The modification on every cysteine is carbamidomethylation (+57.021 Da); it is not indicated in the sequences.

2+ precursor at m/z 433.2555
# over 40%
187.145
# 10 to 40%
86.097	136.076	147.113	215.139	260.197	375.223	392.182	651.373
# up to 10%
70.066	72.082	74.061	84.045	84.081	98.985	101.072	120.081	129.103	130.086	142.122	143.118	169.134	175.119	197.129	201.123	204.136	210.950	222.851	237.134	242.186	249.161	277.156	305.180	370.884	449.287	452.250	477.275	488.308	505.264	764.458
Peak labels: y1 (147.113) | y2 (260.197) | y3 (375.223) | y4 (488.308) | y5 (651.373) | y6 (764.458) | b2 (215.139) | y1-H2O (129.103) | y1-NH3 (130.086) | y2-H2O (242.186) | b2-H2O (197.129) | a1 (74.061) | a2 (187.145) | int. LY-CO (249.161) | int. LY (277.156) | int. YLD (392.182) | int. LYLD (505.264) | K-NH3 immonium (84.081) | L/I immonium (86.097) | Y immonium (136.076)
Leading candidate: TLYLDLK (0.99)
Mods: none
Chemical formula: C41H68N8O12
Bond coverage: 6 of 6
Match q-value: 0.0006
Measured neutral mass: 864.496 Da
Stretches of unproven order: none

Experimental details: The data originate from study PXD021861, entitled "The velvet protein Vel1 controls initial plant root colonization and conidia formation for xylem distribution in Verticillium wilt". Sample species: Verticillium dahliae JR2. The sample was digested using trypsin. Acquisition: HCD on Q Exactive HF.